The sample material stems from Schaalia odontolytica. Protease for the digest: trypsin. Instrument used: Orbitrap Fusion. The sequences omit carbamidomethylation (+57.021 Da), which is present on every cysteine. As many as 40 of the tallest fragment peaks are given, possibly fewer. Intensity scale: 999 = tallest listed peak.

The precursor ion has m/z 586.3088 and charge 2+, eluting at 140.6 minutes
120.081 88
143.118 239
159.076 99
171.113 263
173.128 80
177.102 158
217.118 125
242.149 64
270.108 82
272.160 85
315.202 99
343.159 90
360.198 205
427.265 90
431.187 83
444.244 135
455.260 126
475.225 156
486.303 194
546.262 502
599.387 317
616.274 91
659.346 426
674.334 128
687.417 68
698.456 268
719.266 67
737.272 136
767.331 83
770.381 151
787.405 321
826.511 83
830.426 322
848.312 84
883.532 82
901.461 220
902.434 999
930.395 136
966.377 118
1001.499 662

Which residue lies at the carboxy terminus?
Residue: arginine (R).

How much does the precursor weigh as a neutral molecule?
Take the m/z, subtract 1.00728, multiply what remains by 2, and you get 1170.603 Da.

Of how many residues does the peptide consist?
Residues: 11.

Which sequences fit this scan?
AVVDQLADQGR
P(correct): 99%
Not ruled out: none

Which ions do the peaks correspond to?
143.118 a2; 171.113 b2; 242.149 internal QL; 343.159 internal VDQ; 360.198 y3; 475.225 y4; 546.262 y5; 659.346 y6; 770.381 y7-NH3; 787.405 y7; 902.434 y8; 1001.499 y9

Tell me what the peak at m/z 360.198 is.
The peak at m/z 360.198 comes from y3, that is, the last 3 residues (QGR), charge 1+.

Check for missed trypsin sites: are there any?
Missed sites: 0.